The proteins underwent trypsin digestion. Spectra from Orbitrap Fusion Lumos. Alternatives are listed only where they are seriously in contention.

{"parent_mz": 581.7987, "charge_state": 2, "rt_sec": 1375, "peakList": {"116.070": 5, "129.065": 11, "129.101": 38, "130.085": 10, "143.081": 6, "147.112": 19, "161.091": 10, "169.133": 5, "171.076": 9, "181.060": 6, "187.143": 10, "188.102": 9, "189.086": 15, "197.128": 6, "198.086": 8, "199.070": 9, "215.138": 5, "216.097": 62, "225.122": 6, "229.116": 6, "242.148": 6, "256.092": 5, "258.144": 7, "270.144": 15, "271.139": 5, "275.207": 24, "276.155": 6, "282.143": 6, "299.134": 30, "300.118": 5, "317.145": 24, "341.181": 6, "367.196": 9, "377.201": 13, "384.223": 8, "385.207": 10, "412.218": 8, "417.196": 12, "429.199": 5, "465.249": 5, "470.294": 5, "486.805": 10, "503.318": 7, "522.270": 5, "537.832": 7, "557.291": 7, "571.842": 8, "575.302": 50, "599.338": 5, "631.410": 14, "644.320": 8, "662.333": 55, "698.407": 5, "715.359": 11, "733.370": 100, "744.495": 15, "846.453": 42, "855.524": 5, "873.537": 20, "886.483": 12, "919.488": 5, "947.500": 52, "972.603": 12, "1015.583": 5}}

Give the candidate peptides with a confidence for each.
TNTLASPTTEK - high, 99%

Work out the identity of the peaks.
y1-H2O: 129.10
y1-NH3: 130.09
y1: 147.11
int(TL-CO): 187.14
a2: 188.10
int(TL-H2O): 197.13
b2-H2O: 198.09
b2-NH3: 199.07
int(TL): 215.14
b2: 216.10
y2-H2O: 258.14
y2: 276.16
b3-H2O: 299.13
b3-NH3: 300.12
b3: 317.15
y3: 377.20
b4-H2O: 412.22
int(PTTE): 429.20
y9-H2O++: 465.25
y10-H2O++: 522.27
y5-H2O: 557.29
y5: 575.30
y6-H2O: 644.32
y6: 662.33
y7-H2O: 715.36
y7: 733.37
y8: 846.45
y9: 947.50

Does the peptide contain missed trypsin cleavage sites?
There are none.

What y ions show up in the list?
y1, y2, y3, y5, y6, y7, y8 and y9.